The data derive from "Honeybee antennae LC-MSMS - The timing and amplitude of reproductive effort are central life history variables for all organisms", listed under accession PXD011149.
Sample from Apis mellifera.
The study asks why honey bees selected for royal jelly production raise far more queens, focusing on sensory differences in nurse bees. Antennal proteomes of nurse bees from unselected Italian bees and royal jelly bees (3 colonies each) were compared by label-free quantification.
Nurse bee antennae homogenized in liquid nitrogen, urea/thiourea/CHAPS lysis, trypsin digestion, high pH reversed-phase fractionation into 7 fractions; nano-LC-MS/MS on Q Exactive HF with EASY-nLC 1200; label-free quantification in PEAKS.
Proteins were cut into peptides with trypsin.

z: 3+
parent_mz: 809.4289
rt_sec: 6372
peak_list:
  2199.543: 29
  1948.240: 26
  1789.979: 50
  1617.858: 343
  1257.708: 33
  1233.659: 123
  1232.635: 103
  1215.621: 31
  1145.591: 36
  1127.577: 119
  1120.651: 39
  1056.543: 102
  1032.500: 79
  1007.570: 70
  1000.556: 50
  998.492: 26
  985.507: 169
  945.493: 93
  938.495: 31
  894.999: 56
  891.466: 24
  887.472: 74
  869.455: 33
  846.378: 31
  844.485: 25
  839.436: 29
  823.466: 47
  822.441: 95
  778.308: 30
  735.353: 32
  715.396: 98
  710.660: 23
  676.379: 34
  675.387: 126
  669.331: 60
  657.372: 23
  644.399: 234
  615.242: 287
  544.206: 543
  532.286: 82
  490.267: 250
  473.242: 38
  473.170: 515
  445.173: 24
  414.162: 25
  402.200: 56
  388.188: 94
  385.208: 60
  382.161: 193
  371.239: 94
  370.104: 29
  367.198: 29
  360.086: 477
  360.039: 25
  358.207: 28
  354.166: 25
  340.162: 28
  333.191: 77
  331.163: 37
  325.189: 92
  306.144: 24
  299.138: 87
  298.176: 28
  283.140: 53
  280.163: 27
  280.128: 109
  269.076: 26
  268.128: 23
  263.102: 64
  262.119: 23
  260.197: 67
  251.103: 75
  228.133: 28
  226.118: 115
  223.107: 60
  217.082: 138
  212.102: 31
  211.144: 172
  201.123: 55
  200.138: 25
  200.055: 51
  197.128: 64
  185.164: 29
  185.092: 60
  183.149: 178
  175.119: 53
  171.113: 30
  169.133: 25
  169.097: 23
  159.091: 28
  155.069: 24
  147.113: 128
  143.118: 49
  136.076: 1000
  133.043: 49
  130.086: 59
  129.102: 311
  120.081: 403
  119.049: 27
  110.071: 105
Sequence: [Gln->pyro-Glu]-QIYYSPLSSFHLYSIPTSVLK
Estimated probability: 90%
Mods: cyclisation to pyroglutamate on the N-terminus; Elemental formula: C117H172N24O32; Monoisotopic mass: 2425.2569 Da; Backbone bonds with an ion: 8 of 20; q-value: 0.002; Protein match: Protein yellow (724293, A0A7M7GX53); Location: 258-278; Organism: Apis mellifera
Marked peaks:
110.071  immonium H
120.081  immonium F
129.102  y1-18
130.086  y1-17
136.076  immonium Y
147.113  y1
197.128  a2
260.197  y2
298.176  internal-SPL
385.208  internal-SPLS
388.188  b3
644.399  y6
669.331  internal-PLSSFH
894.999  y16^2
1007.570  y9
1120.651  y10
1257.708  y11